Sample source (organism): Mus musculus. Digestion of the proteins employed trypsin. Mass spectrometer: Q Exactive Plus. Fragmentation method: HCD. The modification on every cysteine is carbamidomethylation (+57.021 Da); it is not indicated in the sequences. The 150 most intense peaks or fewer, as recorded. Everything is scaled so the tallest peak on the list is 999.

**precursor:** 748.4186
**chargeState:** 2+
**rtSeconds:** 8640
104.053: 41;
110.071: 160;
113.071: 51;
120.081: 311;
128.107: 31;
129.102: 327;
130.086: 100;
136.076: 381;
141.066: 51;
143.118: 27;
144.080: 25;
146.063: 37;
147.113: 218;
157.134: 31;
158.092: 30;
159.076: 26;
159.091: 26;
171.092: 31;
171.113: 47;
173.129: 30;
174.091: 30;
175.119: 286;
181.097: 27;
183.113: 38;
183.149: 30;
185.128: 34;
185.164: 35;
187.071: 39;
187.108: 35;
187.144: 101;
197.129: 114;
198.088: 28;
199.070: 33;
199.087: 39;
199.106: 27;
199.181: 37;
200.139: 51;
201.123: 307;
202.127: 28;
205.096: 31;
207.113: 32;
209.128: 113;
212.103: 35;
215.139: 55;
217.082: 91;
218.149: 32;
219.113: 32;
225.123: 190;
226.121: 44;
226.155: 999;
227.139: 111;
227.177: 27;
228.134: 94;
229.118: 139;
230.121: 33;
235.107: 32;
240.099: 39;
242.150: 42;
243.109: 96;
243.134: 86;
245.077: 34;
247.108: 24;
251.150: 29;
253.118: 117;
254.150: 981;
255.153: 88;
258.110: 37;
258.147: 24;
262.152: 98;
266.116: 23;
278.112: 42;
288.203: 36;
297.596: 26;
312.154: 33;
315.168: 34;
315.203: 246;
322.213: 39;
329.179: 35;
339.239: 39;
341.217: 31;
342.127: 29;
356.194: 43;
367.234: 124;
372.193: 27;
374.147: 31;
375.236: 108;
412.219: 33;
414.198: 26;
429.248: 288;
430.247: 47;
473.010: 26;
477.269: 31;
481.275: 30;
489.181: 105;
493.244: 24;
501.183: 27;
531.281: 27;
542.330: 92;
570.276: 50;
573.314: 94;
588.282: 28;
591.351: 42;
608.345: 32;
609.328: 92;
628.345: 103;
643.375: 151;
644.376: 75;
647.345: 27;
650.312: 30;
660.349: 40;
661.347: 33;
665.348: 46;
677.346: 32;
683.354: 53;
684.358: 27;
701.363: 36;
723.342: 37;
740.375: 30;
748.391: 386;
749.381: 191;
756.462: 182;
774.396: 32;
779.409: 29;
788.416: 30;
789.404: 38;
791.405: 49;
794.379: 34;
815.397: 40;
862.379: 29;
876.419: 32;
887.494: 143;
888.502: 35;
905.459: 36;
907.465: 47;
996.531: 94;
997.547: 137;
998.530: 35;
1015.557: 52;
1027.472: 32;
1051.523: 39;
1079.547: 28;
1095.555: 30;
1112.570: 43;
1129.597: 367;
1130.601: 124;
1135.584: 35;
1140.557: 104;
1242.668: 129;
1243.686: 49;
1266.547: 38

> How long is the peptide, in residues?
13 residues long.

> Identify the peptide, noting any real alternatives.
(+26)-NLINQMLTINPAK, fairly confident, 90%

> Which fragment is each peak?
147.113 [y1], 218.149 [y2], 315.203 [y3], 429.248 [y4], 542.330 [y5], 643.375 [y6], 756.462 [y7], 887.494 [y8], 1015.557 [y9], 1129.597 [y10], 1242.668 [y11], 141.066 [b1], 254.150 [b2], 367.234 [b3], 481.275 [b4], 609.328 [b5], 740.375 [b6], 129.102 [y1-H2O], 130.086 [y1-NH3], 200.139 [y2-H2O], 201.123 [y2-NH3], 412.219 [y4-NH3], 997.547 [y9-H2O], 998.530 [y9-NH3], 1112.570 [y10-NH3], 723.342 [b6-NH3], 113.071 [a1], 226.155 [a2], 339.239 [a3], 187.144 [internal LT-CO], 197.129 [internal LT-H2O], 199.181 [internal LI-CO], 212.103 [internal NP], 215.139 [internal LT], 227.177 [internal LI], 228.134 [internal IN], 243.109 [internal NQ], 329.179 [internal TIN], 341.217 [internal LIN], 356.194 [internal INQ], 374.147 [internal NQM], 104.053 [immonium M], 202.127 [y2-NH3 isotope], 255.153 [b2 isotope], 430.247 [y4 isotope], 644.376 [y6 isotope], 888.502 [y8 isotope], 1130.601 [y10 isotope]

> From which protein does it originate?
Calcium/calmodulin-dependent protein kinase type II subunit beta (Camk2b, P28652), residues 247 to 259 (shared; other genes: 1).

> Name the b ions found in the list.
b1, b2, b3, b4, b5 and b6.

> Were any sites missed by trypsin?
Count: 0.